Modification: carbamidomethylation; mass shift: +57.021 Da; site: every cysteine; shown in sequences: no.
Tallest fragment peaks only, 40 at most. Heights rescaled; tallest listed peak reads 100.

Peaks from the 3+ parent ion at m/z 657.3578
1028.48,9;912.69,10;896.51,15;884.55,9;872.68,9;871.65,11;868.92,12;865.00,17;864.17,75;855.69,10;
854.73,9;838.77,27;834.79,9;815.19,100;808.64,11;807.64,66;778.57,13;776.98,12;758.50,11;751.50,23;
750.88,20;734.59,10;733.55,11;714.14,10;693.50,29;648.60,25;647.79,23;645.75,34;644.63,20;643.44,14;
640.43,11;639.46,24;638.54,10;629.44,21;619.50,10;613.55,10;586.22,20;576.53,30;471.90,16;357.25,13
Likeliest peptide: NELIDKAEDIADQVLRK
Conf.: firm
Modifications: none; Theoretical neutral mass: 1969.0480 Da; Order not fixed by the main ion series: A7-D9, I10-A11, Q13-L15
Fragment matches: b_3 or b_6^2 at 357.25 | y_8^2 at 471.90 | y_15^3 at 576.53 | y_16^3 at 619.50 | y_11^2 at 629.44 | y_5 at 643.44 | y_12^2 at 693.50 | y_13^2 at 750.88 | y_6 at 758.50 | y_14^2 at 807.64 | b_15^2 at 834.79 | y_15^2 at 864.17 | b_16^2 at 912.69 | b_9 at 1028.48

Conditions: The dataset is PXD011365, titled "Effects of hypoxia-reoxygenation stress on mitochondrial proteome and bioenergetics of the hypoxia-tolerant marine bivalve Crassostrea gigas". Derived from Magallana gigas. Conditions of this sample: material: gill mitochondria; extract: phosphoprotein-enriched mitochondrial proteins. The sample was digested using trypsin. Low-resolution MS/MS; allow 0.5 m/z on fragment masses.